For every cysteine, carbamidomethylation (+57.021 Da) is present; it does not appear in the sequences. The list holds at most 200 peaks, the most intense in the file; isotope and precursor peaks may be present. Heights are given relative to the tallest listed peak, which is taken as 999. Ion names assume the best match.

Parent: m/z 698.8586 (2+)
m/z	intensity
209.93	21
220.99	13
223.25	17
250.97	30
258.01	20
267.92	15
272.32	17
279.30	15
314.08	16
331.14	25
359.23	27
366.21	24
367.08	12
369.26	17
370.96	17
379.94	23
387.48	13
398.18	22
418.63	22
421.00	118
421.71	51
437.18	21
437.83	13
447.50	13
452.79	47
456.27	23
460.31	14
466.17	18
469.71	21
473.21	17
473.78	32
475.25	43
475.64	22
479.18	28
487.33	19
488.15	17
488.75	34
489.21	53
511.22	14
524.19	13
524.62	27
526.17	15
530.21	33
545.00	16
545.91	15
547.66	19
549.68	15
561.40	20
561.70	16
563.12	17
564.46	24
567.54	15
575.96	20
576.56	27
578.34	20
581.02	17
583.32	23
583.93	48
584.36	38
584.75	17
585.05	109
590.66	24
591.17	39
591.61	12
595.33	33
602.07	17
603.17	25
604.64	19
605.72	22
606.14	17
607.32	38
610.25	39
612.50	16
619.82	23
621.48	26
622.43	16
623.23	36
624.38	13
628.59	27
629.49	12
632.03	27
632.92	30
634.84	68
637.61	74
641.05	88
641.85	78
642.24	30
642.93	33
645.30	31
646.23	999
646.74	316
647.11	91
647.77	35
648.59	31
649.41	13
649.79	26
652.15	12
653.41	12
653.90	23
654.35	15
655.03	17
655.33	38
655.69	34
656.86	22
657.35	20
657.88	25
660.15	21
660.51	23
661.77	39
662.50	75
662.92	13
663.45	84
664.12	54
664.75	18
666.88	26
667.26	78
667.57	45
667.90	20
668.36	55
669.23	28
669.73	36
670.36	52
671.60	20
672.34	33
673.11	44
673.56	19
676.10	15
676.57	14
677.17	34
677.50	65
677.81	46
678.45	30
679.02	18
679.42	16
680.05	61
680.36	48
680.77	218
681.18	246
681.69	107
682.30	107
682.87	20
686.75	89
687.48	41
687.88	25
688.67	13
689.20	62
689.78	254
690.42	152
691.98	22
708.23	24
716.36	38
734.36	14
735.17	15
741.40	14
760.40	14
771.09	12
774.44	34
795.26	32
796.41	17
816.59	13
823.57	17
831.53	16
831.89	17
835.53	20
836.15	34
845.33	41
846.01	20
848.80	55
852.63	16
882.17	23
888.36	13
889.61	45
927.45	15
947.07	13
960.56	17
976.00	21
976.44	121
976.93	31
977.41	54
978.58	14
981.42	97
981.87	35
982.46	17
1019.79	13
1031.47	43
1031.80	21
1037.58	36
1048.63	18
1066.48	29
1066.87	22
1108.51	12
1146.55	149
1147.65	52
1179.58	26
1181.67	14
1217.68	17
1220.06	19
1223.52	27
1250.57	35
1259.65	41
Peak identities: 331.14 y3 +IAK, 716.36 y7, 1031.47 y10 +AED, 1146.55 y11 +D, 1259.65 y12 +L, 366.21 b3 +HLD, 437.18 b4 +A, 681.18 b6 +ED, 1066.48 b10, 1179.58 b11 +I, 1250.57 b12 +A, 663.45 b6-H2O, 689.78 precursor-H2O++, 1147.65 y11 M+1
Putative peptide: HLDAEDGQTVIAK, probability 0.99
Modified residues: none; Elemental formula: C59H97N17O22; Precursor error: +2.3 ppm; Intensity explained: 13%; Bond coverage: 8 of 12; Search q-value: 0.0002; Neutral mass: 1395.703 Da; Order not fixed by the main ion series: E5-D6, G7-V10

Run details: The material is from Arabidopsis thaliana. Conditions of this sample: strain: Col-0; material: seedlings; time: 12 days growth; extract: Strep-Tactin affinity purification of TST-AGO1 complexes. The proteins were cleaved with trypsin. Mass spectrometer: Orbitrap Fusion. Fragmentation method: CID. Fragments were measured at unit resolution, so match them within 0.5 m/z.